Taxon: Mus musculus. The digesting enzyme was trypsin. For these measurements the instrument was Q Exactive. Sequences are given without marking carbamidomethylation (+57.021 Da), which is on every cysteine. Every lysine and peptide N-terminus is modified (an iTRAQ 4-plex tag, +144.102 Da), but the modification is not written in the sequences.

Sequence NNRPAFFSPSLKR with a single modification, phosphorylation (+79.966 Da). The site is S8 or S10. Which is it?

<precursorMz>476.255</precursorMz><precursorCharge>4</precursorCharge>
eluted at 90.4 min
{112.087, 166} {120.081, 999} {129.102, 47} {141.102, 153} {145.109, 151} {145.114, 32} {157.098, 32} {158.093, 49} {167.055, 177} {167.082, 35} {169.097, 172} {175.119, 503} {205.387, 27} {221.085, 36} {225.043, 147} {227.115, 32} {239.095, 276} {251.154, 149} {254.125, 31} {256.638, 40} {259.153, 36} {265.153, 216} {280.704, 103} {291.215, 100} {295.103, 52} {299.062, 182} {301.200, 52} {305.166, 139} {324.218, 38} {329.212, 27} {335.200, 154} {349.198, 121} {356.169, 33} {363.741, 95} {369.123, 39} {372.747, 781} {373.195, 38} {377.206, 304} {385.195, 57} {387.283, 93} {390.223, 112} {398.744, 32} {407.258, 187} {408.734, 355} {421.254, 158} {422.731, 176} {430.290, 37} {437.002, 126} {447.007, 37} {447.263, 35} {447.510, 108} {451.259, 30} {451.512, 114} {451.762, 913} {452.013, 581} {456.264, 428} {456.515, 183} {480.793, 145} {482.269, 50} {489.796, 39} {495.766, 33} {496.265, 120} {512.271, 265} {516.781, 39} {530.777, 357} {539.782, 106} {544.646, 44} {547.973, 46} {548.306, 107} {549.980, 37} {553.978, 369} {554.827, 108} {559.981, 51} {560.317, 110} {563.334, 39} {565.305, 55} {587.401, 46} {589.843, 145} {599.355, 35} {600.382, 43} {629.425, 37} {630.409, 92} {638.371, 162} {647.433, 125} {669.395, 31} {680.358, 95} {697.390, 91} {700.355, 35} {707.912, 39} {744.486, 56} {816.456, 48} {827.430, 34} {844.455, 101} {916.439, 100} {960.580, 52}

What is seen for y5 2+ at 372.747, y4 at 647.433 and y5 at 744.486 fits S8 and does not fit S10. NNRPAFFS(+79.97)PSLKR, with S8 as the site.

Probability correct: 0.99
Marked peaks:
* 175.119 = y1
* 280.704 = y3 2+
* 647.433 = y4
* 324.218 = y4 2+
* 744.486 = y5
* 372.747 = y5 2+
* 259.153 = b1
* 373.195 = b2
* 265.153 = b3 2+
* 697.390 = b5
* 349.198 = b5 2+
* 844.455 = b6
* 422.731 = b6 2+
* 496.265 = b7 2+
* 158.093 = y1-NH3
* 430.290 = y2-NH3
* 629.425 = y4-H2O
* 630.409 = y4-NH3
* 363.741 = y5-H2O 2+
* 407.258 = y6-H3PO4 2+
* 960.580 = y7-H3PO4
* 480.793 = y7-H3PO4 2+
* 589.843 = y9-H3PO4 2+
* 638.371 = y10-H3PO4 2+
* 356.169 = b2-NH3
* 512.271 = b3-NH3
* 256.638 = b3-NH3 2+
* 305.166 = b4-NH3 2+
* 680.358 = b5-NH3
* 827.430 = b6-NH3
* 530.777 = b8-H3PO4 2+
* 669.395 = a5
* 816.456 = a6
* 451.762 = prec-H3PO4 4+
* 141.102 = PA-CO internal
* 169.097 = PA internal
* 112.087 = imm. R-NH3
* 120.081 = imm. F
* 145.109 = cleaved tag
* 452.013 = prec-H3PO4 4+ M+1